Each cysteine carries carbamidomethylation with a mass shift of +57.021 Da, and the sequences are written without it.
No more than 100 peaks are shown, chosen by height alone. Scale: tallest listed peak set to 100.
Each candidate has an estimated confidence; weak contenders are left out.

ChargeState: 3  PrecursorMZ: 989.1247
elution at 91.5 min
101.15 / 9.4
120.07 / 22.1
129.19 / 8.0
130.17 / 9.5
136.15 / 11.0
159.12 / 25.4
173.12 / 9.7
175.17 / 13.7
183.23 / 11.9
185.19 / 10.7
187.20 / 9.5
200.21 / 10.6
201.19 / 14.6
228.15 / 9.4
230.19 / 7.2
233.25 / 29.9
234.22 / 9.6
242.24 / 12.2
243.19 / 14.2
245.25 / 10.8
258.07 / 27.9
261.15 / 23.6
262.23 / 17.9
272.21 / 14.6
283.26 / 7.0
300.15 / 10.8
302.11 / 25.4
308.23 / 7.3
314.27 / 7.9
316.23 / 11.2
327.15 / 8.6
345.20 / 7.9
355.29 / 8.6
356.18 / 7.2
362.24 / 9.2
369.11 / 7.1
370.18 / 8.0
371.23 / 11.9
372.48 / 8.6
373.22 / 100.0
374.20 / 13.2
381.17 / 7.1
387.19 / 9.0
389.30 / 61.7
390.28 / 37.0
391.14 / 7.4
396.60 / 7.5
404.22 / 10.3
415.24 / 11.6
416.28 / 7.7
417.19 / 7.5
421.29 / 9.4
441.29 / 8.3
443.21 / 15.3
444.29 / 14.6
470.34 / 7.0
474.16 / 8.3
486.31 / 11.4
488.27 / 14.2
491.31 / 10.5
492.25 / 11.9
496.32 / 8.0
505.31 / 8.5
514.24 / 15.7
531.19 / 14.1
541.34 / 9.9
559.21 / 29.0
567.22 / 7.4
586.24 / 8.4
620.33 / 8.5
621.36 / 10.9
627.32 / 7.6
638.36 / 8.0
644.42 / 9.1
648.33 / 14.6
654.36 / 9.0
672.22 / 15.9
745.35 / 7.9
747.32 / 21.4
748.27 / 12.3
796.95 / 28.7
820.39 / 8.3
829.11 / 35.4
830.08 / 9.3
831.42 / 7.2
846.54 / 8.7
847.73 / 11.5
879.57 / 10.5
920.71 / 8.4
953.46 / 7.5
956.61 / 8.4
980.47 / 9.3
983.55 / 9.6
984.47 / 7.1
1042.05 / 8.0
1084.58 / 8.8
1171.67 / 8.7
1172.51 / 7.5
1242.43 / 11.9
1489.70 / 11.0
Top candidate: DGEAWLFGANFTPM[+15.9949]AVASTHVVCDPTR
Match confidence: confident, 99%
PTMs: oxidation on M14
Chemical formula: C130H193N35O41S2
Calculated mass: 2964.3535 Da
Intensity explained: 35%
Bonds covered: 15 of 26
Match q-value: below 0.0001
Precursor neutral mass: 2964.352 Da
Interpreted peaks: 120.07 [Imm-F], 159.12 [Imm-W], 173.12 [b2], 175.17 [y1], 187.20 [y3^2 or b4^2], 302.11 [b3], 345.20 [a4], 373.22 [y3], 374.20 [y3 isotope], 470.34 [y4-H2O], 488.27 [y4], 492.25 [y8^2], 531.19 [a5 or b10^2], 559.21 [b5], 648.33 [y5], 654.36 [b6-H2O], 672.22 [b6], 747.32 [y6], 748.27 [y6 isotope], 829.11 [y15^2], 846.54 [y7], 879.57 [y16^2], 983.55 [y8], 984.47 [y8 isotope], 1084.58 [y9], 1171.67 [y10], 1172.51 [y10 isotope]

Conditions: Organism(s): Salmonella phage SPN3US. The study asks whether mass spectrometry can characterise the proteome of the giant Salmonella phage SPN3US during liquid infection of Salmonella Typhimurium. Cultures were infected with phage or mock-infected with buffer and sampled at several time points after infection. Whole-cell proteins were separated by SDS-PAGE and each lane was cut into slices for LC-MS/MS. The sample: material: cells; medium: M9CA medium with glucose. Digest: trypsin. For these measurements the instrument was Orbitrap Fusion Lumos. MS2 resolution: low (0.5 m/z tolerance).